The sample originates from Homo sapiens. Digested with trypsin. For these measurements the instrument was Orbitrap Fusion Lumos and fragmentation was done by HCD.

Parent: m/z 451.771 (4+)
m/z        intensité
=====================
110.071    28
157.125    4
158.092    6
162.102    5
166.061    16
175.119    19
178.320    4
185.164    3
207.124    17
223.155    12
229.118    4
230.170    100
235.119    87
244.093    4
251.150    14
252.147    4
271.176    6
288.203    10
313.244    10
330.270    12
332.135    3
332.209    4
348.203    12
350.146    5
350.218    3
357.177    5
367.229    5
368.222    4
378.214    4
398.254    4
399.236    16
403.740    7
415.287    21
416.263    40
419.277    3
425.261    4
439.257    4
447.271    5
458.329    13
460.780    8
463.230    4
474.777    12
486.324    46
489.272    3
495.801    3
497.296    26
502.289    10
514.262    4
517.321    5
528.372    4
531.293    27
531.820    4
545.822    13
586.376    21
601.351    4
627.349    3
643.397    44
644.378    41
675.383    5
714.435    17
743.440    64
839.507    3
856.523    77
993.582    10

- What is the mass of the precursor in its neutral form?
  The neutral mass is 1803.055 Da, from (m/z − 1.00728) × 4.

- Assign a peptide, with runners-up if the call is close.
  AGK[TMT6plex]LDPHLVLDQLR [high]

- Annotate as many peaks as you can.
  - y1, 175.119
- y2, 288.203
- y3, 416.263
- y4, 531.293
- y5, 644.378
- y6, 743.440
- y7, 856.523
- y8, 993.582
- y8(2+), 497.296
- y9(2+), 545.822
- b3, 486.324
- b5, 714.435
- b7(2+), 474.777
- b10(3+), 425.261
- y1-17, 158.092
- y2-17, 271.176
- y3-18, 398.254
- y3-17, 399.236
- y4-17, 514.262
- y5-17, 627.349
- y7-17, 839.507
- a3, 458.329
- precursor-18(4+), 447.271
- int(PH-28), 207.124
- int(HL-28), 223.155
- int(LD), 229.118
- int(PH), 235.119
- int(DQ), 244.093
- int(HL), 251.150
- int(PHL), 348.203
- int(DPH), 350.146
- int(HLV), 350.218
- int(LDQ), 357.177
- int(GK[TMT6plex]), 415.287
- int(LDPH), 463.230
- int(GK[TMT6plex]L), 528.372
- int(K[TMT6plex]LD), 586.376
- int(GK[TMT6plex]LD), 643.397
- int(PHLVLD), 675.383
- immonium H, 110.071
- cleaved tag, 230.170

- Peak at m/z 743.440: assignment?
  At m/z 743.440: y6, corresponding to the last 6 residues (VLDQLR), charge 1+.

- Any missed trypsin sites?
  1: after K3.

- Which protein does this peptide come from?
  Myosin-10 (MYH10, P35580), residues 687 to 700; the same sequence is also encoded elsewhere (other genes: 1).